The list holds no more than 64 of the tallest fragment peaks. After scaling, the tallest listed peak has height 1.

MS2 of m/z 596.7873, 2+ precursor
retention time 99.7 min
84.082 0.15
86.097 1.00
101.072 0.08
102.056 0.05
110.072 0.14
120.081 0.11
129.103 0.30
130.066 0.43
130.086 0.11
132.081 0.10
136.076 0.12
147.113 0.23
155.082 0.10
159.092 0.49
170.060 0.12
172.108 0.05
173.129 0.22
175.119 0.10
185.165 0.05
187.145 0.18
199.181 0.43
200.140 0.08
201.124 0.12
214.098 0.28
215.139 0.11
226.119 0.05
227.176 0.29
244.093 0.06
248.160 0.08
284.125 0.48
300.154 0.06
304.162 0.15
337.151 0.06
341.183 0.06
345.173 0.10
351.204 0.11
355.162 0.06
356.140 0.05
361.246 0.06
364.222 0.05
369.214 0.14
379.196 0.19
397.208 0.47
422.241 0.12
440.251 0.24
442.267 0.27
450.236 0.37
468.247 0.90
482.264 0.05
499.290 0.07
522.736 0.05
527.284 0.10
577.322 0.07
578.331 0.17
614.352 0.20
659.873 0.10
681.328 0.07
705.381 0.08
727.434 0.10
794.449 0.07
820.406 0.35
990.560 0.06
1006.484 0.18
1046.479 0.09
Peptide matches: {"WWDQTDLTK": 0.99}
Modifications: none | Chemical formula: C55H77N13O17 | Calculated mass: 1191.5560 Da | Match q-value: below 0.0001 | Order taken from the database: T5-D6
Peak labels:
84.082 0.15 <K-NH3 immonium>
86.097 1.00 <L/I immonium>
101.072 0.08 <Q immonium>
102.056 0.05 <n/a>
110.072 0.14 <n/a>
120.081 0.11 <n/a>
129.103 0.30 <y1-H2O>
130.066 0.43 <n/a>
130.086 0.11 <y1-NH3>
132.081 0.10 <n/a>
136.076 0.12 <n/a>
147.113 0.23 <y1>
155.082 0.10 <n/a>
159.092 0.49 <W immonium>
170.060 0.12 <n/a>
172.108 0.05 <n/a>
173.129 0.22 <n/a>
175.119 0.10 <n/a>
185.165 0.05 <n/a>
187.145 0.18 <n/a>
199.181 0.43 <n/a>
200.140 0.08 <n/a>
201.124 0.12 <n/a>
214.098 0.28 <n/a>
215.139 0.11 <n/a>
226.119 0.05 <n/a>
227.176 0.29 <n/a>
244.093 0.06 <n/a>
248.160 0.08 <y2>
284.125 0.48 <n/a>
300.154 0.06 <n/a>
304.162 0.15 <n/a>
337.151 0.06 <n/a>
341.183 0.06 <n/a>
345.173 0.10 <a2>
351.204 0.11 <n/a>
355.162 0.06 <n/a>
356.140 0.05 <n/a>
361.246 0.06 <y3>
364.222 0.05 <n/a>
369.214 0.14 <n/a>
379.196 0.19 <n/a>
397.208 0.47 <n/a>
422.241 0.12 <n/a>
440.251 0.24 <n/a>
442.267 0.27 <n/a>
450.236 0.37 <n/a>
468.247 0.90 <n/a>
482.264 0.05 <n/a>
499.290 0.07 <n/a>
522.736 0.05 <n/a>
527.284 0.10 <n/a>
577.322 0.07 <y5>
578.331 0.17 <n/a>
614.352 0.20 <n/a>
659.873 0.10 <n/a>
681.328 0.07 <n/a>
705.381 0.08 <y6>
727.434 0.10 <n/a>
794.449 0.07 <n/a>
820.406 0.35 <y7>
990.560 0.06 <n/a>
1006.484 0.18 <y8>
1046.479 0.09 <n/a>

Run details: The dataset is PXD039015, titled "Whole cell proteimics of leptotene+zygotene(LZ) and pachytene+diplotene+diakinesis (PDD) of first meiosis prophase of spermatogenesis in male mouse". Biological source: Mus musculus. Digestion: trypsin. Mass spectrometer Q Exactive Plus, fragmentation HCD.